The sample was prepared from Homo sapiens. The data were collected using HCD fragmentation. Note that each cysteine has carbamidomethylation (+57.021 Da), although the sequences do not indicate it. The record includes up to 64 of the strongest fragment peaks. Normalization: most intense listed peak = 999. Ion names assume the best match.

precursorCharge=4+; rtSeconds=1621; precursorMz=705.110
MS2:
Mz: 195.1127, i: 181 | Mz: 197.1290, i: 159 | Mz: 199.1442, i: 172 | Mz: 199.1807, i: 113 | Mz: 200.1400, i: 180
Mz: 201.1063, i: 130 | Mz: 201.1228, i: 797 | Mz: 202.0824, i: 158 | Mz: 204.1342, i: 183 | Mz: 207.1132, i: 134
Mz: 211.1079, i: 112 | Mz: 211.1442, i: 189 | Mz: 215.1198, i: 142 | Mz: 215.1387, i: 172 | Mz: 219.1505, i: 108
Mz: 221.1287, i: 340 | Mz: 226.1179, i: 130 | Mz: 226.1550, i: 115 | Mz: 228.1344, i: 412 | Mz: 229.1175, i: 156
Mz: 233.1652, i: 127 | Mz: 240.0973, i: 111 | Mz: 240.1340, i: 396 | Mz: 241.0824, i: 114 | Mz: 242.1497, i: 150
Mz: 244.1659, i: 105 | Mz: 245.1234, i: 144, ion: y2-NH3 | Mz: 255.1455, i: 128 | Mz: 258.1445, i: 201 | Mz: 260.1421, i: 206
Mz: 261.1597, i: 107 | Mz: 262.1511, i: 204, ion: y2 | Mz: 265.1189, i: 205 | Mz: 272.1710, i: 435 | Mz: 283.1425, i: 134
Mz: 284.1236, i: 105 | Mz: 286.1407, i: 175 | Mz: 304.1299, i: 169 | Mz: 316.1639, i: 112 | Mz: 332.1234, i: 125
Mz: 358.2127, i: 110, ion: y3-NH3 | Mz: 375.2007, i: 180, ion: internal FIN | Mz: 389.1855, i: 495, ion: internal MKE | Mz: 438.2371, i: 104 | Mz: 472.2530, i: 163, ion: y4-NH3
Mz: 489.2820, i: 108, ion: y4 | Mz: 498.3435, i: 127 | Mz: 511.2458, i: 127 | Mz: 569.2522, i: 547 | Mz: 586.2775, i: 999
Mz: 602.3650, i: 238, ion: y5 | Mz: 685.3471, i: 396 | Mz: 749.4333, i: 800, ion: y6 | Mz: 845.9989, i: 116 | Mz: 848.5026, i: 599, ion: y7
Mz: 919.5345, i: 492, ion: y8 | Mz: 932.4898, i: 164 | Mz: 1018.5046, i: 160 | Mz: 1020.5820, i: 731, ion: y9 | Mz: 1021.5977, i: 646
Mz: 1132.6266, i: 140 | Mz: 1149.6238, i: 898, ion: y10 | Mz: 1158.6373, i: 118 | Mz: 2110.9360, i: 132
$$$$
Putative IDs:
- (+42.01)-EGLCNKDFFQKMKETAVFINISR (confidence 0.90)
Modified residues: acetylation on the N-terminus
Monoisotopic mass: 2816.3990 Da
Matched intensity: 32%
Protein: Glyoxylate reductase/hydroxypyruvate reductase (GRHPR, Q9UBQ7)
Protein positions: 223-245
Protein's organism: Homo sapiens
Measured neutral mass: 2816.411 Da